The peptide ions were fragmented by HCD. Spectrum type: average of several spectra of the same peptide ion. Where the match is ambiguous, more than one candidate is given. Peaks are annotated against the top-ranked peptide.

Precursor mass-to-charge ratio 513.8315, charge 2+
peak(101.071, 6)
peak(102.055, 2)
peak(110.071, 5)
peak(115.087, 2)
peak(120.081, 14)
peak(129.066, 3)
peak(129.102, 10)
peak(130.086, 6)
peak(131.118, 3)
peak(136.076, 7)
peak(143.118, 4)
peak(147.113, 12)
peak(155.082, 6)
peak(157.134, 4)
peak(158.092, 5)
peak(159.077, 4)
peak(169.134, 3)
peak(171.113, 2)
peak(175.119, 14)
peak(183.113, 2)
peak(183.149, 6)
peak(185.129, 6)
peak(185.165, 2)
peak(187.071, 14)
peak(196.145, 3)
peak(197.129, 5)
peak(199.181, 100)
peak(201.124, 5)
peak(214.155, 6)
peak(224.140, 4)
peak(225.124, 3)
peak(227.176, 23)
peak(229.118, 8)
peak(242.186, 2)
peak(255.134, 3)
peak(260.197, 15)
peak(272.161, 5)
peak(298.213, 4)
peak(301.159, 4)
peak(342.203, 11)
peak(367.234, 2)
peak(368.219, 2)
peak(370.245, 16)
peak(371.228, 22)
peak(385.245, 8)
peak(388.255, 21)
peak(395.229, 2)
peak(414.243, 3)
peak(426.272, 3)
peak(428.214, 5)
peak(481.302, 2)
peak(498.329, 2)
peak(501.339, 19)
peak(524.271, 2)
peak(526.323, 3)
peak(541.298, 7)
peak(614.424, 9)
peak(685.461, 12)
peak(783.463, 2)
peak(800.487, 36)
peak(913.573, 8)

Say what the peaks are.
imm Q = 101.071, y1-H2O = 129.102, y1-NH3 = 130.086, y1 = 147.113, int AL-CO = 157.134, int DA-CO = 159.077, int AL = 185.129, int DA = 187.071, a2 = 199.181, int LD-CO = 201.124, b2 = 227.176, int LD = 229.118, y2-H2O = 242.186, y2 = 260.197, int ALI = 298.213, b3 = 342.203, y3-H2O = 370.245, y3-NH3 = 371.228, y3 = 388.255, b4-H2O = 395.229, int ALIQ = 426.272, a5 = 498.329, y4 = 501.339, b5 = 526.323, y5 = 614.424, y6 = 685.461, y7-NH3 = 783.463, y7 = 800.487, y8 = 913.573

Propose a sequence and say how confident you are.
  LLDALIQLK - 0.99